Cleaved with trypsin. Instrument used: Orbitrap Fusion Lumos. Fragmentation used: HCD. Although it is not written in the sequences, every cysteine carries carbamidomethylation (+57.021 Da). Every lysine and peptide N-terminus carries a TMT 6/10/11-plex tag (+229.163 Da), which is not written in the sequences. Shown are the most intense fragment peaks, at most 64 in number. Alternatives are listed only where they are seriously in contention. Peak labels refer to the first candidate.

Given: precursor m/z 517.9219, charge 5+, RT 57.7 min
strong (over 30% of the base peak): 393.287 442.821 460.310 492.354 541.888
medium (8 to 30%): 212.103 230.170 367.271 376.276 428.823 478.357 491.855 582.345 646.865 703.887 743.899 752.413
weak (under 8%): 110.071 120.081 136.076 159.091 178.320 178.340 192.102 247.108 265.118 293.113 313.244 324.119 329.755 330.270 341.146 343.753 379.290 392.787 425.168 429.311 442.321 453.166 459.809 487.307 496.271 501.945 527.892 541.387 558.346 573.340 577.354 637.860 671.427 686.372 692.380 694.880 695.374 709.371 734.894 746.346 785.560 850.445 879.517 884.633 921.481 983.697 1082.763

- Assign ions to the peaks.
  492.354 b5 2+
442.821 b4 2+
541.888 b6 2+
393.287 b3 2+
460.310 y3 2+
752.413 y8 2+
230.170 tag ion
582.345 y5 2+
646.865 y6 2+
703.887 y7 2+
376.276 y1
367.271 y2 2+
743.899 y8-NH3 2+
212.103 int(PN)
637.860 y6-H2O 2+
695.374 y7-NH3 2+
983.697 b5
501.945 y8 3+
343.753 b2 2+
884.633 b4
341.146 int(PNE)
573.340 y5-H2O 2+
1082.763 b6
159.091 W immonium
694.880 y7-H2O 2+
785.560 b3

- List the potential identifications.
  KVVVVVPNEEDWKK
Match confidence: high